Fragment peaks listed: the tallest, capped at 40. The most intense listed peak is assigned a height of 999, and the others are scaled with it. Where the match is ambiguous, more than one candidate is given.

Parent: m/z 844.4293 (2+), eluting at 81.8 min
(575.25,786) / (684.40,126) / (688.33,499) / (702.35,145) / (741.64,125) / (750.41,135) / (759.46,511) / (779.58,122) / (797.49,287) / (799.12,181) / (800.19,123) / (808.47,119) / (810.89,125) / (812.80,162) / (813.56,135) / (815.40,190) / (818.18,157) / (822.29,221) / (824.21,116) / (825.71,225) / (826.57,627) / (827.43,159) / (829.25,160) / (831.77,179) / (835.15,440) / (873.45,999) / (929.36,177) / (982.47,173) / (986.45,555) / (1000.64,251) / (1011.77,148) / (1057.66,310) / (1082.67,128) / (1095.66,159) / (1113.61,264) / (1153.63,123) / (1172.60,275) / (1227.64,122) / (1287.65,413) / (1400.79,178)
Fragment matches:
* 575.25 = y5
* 688.33 = y6
* 759.46 = y7
* 873.45 = y8
* 986.45 = y9
* 1057.66 = y10
* 1172.60 = y11
* 1287.65 = y12
* 1400.79 = y13
* 750.41 = y14++
* 702.35 = b7
* 815.40 = b8
* 929.36 = b9
* 1000.64 = b10
* 1113.61 = b11
* 1227.64 = b12
* 684.40 = b7-H2O
* 797.49 = b8-H2O
* 982.47 = b10-H2O
* 1095.66 = b11-H2O
* 835.15 = parent-H2O++
Suggested sequence: TSVLN[Deamidated]DALNAINNAEK
Confidence: secure, 99%
Other contenders: none found
Elemental formula: C70H118N20O28
Precursor mass error: +0.9 ppm
Intensity explained: 68%
Bonds covered: 11 of 15

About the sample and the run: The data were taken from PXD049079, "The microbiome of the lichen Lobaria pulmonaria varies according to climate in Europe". The sample: organism: Lobaria pulmonaria; material: lichen thallus; extract: SDS-PAGE gel band tryptic digest. Protease for the digest: trypsin. Measured on LTQ Orbitrap Elite (CID). The fragment scans are low resolution (about ±0.5 m/z).